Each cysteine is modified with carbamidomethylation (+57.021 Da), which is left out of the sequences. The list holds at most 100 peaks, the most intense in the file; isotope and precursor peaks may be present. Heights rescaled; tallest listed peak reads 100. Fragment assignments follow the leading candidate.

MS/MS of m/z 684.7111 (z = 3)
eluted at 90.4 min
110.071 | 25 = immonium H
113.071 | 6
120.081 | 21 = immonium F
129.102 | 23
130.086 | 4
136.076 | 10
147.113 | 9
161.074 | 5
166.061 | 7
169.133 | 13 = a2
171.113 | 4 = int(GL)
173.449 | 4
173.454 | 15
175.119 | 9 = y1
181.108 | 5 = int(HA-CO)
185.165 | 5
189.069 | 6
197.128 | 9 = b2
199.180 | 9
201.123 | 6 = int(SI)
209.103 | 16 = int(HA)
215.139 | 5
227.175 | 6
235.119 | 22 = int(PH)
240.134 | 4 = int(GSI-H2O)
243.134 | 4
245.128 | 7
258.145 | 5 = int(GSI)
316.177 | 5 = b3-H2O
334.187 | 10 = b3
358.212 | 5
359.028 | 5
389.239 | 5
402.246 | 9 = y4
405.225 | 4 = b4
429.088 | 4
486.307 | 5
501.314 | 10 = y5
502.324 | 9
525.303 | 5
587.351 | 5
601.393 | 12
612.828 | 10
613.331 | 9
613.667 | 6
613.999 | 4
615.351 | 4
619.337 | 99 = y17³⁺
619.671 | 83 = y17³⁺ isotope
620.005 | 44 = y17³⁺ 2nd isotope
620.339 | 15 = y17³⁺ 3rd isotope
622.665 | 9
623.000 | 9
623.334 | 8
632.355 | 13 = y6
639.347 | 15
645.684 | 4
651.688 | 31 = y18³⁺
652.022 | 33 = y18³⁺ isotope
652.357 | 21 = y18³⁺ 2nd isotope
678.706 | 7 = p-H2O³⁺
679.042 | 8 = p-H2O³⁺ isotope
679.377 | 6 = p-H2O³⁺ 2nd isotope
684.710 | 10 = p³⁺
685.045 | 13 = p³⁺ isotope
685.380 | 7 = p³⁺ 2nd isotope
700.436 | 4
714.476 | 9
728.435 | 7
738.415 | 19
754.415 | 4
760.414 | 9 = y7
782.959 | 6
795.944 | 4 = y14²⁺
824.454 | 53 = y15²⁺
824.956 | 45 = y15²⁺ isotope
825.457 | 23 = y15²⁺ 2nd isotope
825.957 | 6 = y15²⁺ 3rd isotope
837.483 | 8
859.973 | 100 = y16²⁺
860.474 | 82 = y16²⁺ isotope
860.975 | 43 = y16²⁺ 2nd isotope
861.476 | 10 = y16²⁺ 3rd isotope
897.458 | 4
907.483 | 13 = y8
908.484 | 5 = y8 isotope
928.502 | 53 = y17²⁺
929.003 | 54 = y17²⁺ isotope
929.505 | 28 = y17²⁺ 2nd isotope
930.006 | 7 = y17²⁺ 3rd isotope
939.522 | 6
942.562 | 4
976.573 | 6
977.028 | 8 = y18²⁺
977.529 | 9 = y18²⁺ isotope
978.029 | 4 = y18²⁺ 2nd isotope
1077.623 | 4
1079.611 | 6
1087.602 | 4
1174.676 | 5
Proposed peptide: VPHAGSIRDVIFQMVGGLR
Match confidence: 99%
Not ruled out: none close
Chemical formula: C91H150N28O24S; Share of listed intensity explained: 76%; Bonds covered: 11 of 18; From protein: Inosine-5'-monophosphate dehydrogenase (guaB, A0AA86DYY9); Position in protein: 416-434; Organism: Sulfurospirillum multivorans; Measured neutral mass: 2051.111 Da

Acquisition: Organisms in this study: Sulfurospirillum multivorans and Sulfurospirillum cavolei NBRC 109482. Conditions of this sample: material: cells; extract: crude extract, short SDS gel cleanup. The proteins underwent trypsin digestion. Spectra were recorded on Orbitrap Fusion using HCD fragmentation.